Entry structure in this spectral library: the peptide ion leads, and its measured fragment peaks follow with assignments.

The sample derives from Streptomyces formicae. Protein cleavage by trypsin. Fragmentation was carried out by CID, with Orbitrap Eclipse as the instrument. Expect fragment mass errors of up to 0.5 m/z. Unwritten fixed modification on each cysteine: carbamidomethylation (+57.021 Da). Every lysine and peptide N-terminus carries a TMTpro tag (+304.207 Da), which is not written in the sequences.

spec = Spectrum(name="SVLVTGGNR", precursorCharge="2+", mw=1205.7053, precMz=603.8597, mass=[175.0, 229.1, 230.1, 233.2, 272.1, 305.2, 312.1, 346.1, 364.2, 369.1, 386.2, 392.2, 403.2, 463.2, 470.2, 473.2, 487.2, 491.3, 504.2, 559.2, 572.9, 576.4, 581.8, 582.8, 585.8, 586.3, 586.9, 588.6, 589.0, 594.8, 595.3, 595.9, 703.5, 716.3, 760.5, 804.5, 815.4, 815.7, 861.5, 902.5, 918.6, 974.4, 975.5, 977.6, 1004.6, 1029.6, 1031.7, 1032.6, 1033.5, 1034.5, 1045.6, 1046.6, 1047.1, 1047.6, 1048.6, 1049.6, 1050.6, 1051.2, 1051.6, 1052.6, 1074.5, 1075.5, 1078.6, 1080.6], I=[2, 2, 4, 2, 2, 3, 2, 2, 2, 4, 5, 19, 5, 3, 5, 4, 9, 26, 12, 2, 4, 5, 18, 10, 4, 7, 4, 2, 2, 61, 41, 6, 42, 19, 2, 24, 13, 8, 7, 8, 8, 4, 4, 19, 3, 3, 3, 18, 7, 4, 26, 100, 7, 22, 36, 77, 79, 6, 90, 58, 3, 6, 4, 3], assignment=["y1+", "", "", "", "y2-NH3+", "", "", "y3+", "a1+", "", "y4-NH3+", "b1+", "y4+", "a2+", "", "b2-H2O+", "y5-NH3+", "b2+", "y5+", "", "", "a3+", "", "", "", "", "", "", "", "precursor-H2O++", "", "", "b4+", "y7+", "", "b5+", "y8+", "", "b6+", "", "b7+", "", "", "", "a8+", "", "", "b8+", "b8+ isotope", "", "", "", "", "", "", "", "", "", "", "", "", "", "", ""])
How sure: near certain

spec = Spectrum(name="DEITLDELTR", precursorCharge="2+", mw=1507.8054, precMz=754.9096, mass=[389.3, 420.2, 429.6, 496.2, 500.3, 518.3, 518.8, 519.2, 521.2, 528.5, 549.2, 633.3, 662.4, 674.8, 702.4, 702.8, 710.3, 714.4, 719.2, 719.7, 720.1, 723.9, 724.4, 728.9, 732.8, 733.3, 737.3, 745.9, 746.4, 763.4, 774.3, 847.4, 876.4, 930.9, 931.4, 953.7, 960.5, 961.4, 991.5, 992.5, 1071.5, 1089.6, 1090.6, 1120.6, 1204.6, 1233.7, 1276.6, 1279.6, 1316.7, 1331.6, 1333.6, 1334.8, 1335.7, 1347.7, 1348.3, 1348.7, 1349.1, 1349.7, 1350.7, 1351.7, 1352.7, 1353.7, 1354.7, 1379.7], I=[12, 29, 3, 3, 3, 83, 5, 8, 3, 3, 16, 3, 20, 3, 6, 4, 6, 3, 3, 5, 5, 3, 6, 16, 17, 5, 4, 23, 8, 6, 3, 13, 7, 3, 3, 3, 15, 5, 100, 16, 4, 46, 5, 28, 6, 10, 3, 10, 4, 3, 4, 16, 5, 12, 5, 48, 3, 19, 22, 66, 46, 48, 26, 4], assignment=["y3+", "b1+", "", "", "y4-H2O+", "y4+", "", "", "", "", "b2+", "y5+", "b3+", "", "", "", "", "", "", "", "", "", "", "", "", "", "", "precursor-H2O++", "y6+", "b4+", "", "y7+", "b5+", "", "", "", "y8+", "y8+ isotope", "b6+", "b6+ isotope", "y9-H2O+", "y9+", "y9+ isotope", "b7+", "", "b8+", "", "", "b9-H2O+", "", "", "b9+", "b9+ isotope", "", "", "", "", "", "", "", "", "", "", ""])
How sure: near certain

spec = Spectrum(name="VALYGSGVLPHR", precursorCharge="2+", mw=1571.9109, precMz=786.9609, mass=[305.2, 376.2, 392.2, 404.3, 409.2, 475.3, 522.3, 560.4, 588.4, 653.1, 673.0, 678.4, 718.8, 719.5, 733.7, 734.3, 734.7, 737.6, 747.5, 751.5, 752.2, 756.9, 757.4, 760.5, 760.9, 762.4, 765.3, 766.1, 769.1, 770.7, 773.9, 778.0, 808.4, 822.4, 895.4, 985.4, 986.2, 995.4, 996.7, 1051.6, 1052.6, 1098.6, 1099.6, 1101.6, 1164.7, 1165.1, 1165.6, 1169.6, 1170.5, 1268.6, 1343.7, 1344.0, 1398.8, 1399.7, 1411.7, 1412.7, 1413.1, 1413.8, 1414.7, 1415.7, 1416.8, 1417.8, 1418.9, 1419.7], I=[5, 14, 4, 36, 18, 21, 8, 5, 22, 3, 3, 6, 4, 4, 5, 4, 5, 4, 4, 26, 7, 16, 4, 4, 4, 7, 9, 15, 12, 4, 4, 19, 6, 20, 4, 38, 5, 3, 3, 26, 5, 31, 5, 4, 49, 3, 7, 100, 9, 5, 9, 4, 17, 9, 6, 44, 6, 17, 19, 24, 46, 85, 31, 4], assignment=["", "a1+", "y3-NH3+", "b1+", "y3+", "b2+", "y4+", "a3+", "b3+", "", "", "y6+", "", "", "", "", "", "", "y7-H2O+", "b4+", "", "", "", "", "", "", "y7+", "", "", "", "", "precursor-H2O++", "b5+", "y8+", "b6+", "y9+", "", "", "", "b8+", "b8+ isotope", "y10+", "y10+ isotope", "", "b9+", "", "", "y11+", "y11+ isotope", "", "", "", "b11+", "b11+ isotope", "", "", "", "", "", "", "", "", "", ""])
How sure: near certain